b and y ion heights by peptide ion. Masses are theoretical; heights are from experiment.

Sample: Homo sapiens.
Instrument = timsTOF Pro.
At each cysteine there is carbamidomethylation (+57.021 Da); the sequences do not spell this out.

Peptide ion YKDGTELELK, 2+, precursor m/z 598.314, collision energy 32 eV
> 260.197 (31) "y2"
> 292.166 (35) "b2"
> 389.239 (32) "y3"
> 407.193 (58) "b3"
> 502.324 (34) "y4"
> 631.366 (35) "y5"
> 694.304 (23) "b6"
> 732.414 (50) "y6"
> 789.435 (44) "y7"
> 807.388 (40) "b7"
> 904.462 (100) "y8"
> 936.431 (15) "b8"
> 1032.557 (20) "y9"

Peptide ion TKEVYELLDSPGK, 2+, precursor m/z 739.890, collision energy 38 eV
> 230.150 (57) "b2"
> 301.187 (39) "y3"
> 359.193 (78) "b3"
> 388.219 (41) "y4"
> 458.261 (100) "b4"
> 503.246 (38) "y5"
> 616.330 (48) "y6"
> 621.324 (36) "b5"
> 729.414 (37) "y7"
> 750.367 (54) "b6"
> 858.457 (54) "y8"
> 863.451 (34) "b7"
> 976.535 (29) "b8"
> 1021.520 (38) "y9"
> 1091.562 (22) "b9"
> 1120.589 (38) "y10"
> 1178.594 (25) "b10"
> 1249.631 (37) "y11"

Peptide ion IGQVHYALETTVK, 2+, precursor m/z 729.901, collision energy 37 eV
> 299.171 (27) "b3"
> 398.240 (31) "b4"
> 535.299 (100) "b5"
> 577.319 (32) "y5"
> 690.403 (34) "y6"
> 698.362 (39) "b6"
> 761.440 (33) "y7"
> 769.399 (49) "b7"
> 882.483 (31) "b8"
> 924.504 (56) "y8"
> 1011.526 (24) "b9"
> 1061.563 (51) "y9"
> 1160.631 (29) "y10"
> 1213.621 (23) "b11"

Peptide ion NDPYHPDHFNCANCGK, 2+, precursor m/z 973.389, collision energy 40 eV
> 627.252 (50) "b5"
> 823.319 (74) "y7"
> 976.391 (100) "b8"
> 1123.459 (81) "b9"
> 1319.526 (15) "y11"

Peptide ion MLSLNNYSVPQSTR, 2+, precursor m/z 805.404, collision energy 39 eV
> 332.164 (65) "b3"
> 445.248 (63) "b4"
> 491.257 (57) "y4"
> 559.291 (85) "b5"
> 588.310 (100) "y5"
> 673.334 (49) "b6"
> 687.378 (37) "y6"
> 774.410 (86) "y7"
> 836.397 (43) "b7"
> 937.474 (63) "y8"
> 1022.498 (26) "b9"
> 1051.517 (23) "y9"
> 1165.560 (53) "y10"
> 1278.644 (13) "y11"
> 1334.641 (31) "b12"
> 1365.676 (33) "y12"
> 1478.760 (61) "y13"

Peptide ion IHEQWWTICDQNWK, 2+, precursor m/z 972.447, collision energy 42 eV
> 251.150 (36) "b2"
> 380.193 (53) "b3"
> 447.235 (50) "y3"
> 508.251 (35) "b4"
> 575.294 (31) "y4"
> 690.321 (100) "y5"
> 694.331 (29) "b5"
> 850.351 (30) "y6"
> 880.410 (54) "b6"
> 963.435 (35) "y7"
> 981.458 (43) "b7"
> 1064.483 (11) "y8"
> 1094.542 (51) "b8"
> 1250.562 (29) "y9"
> 1436.642 (21) "y10"
> 1564.700 (29) "y11"